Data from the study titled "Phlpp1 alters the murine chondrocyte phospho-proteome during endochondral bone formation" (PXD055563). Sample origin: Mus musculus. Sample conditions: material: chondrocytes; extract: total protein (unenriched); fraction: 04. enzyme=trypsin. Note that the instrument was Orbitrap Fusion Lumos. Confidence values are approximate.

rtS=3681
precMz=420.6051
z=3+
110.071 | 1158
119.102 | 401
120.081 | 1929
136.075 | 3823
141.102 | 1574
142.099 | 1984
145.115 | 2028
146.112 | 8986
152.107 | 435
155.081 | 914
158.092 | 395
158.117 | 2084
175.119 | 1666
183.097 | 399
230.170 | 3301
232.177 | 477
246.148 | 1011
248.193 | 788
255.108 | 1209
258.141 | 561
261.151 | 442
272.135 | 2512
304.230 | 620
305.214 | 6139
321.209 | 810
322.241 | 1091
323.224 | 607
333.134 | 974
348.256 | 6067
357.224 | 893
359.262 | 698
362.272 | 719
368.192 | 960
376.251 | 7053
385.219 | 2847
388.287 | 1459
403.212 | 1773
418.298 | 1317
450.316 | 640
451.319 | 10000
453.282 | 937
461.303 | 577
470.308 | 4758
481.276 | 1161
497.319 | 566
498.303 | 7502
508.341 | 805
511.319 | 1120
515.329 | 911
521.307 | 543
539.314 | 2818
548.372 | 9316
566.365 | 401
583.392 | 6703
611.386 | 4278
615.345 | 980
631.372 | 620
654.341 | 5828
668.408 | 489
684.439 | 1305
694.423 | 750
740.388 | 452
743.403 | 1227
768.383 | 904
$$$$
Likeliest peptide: RDLILTPK[TMTpro]
Estimated probability: 50%
Not ruled out: RDLLLTPK[TMTpro] (confidence 50%)
The I/L forms fit the peaks equally well.
Measured neutral mass: 1258.793 Da
Fragment annotation, taking the likeliest candidate: 255.108 [b(2)-NH3] | 272.135 [b(2)] | 305.214 [cleaved tag] | 357.224 [a(3)] | 368.192 [b(3)-NH3] | 385.219 [b(3)] | 451.319 [y(1)] | 470.308 [a(4)] | 481.276 [b(4)-NH3] | 498.303 [b(4)] | 548.372 [y(2)] | 583.392 [a(5)] | 611.386 [b(5)] | 694.423 [b(6)-H2O]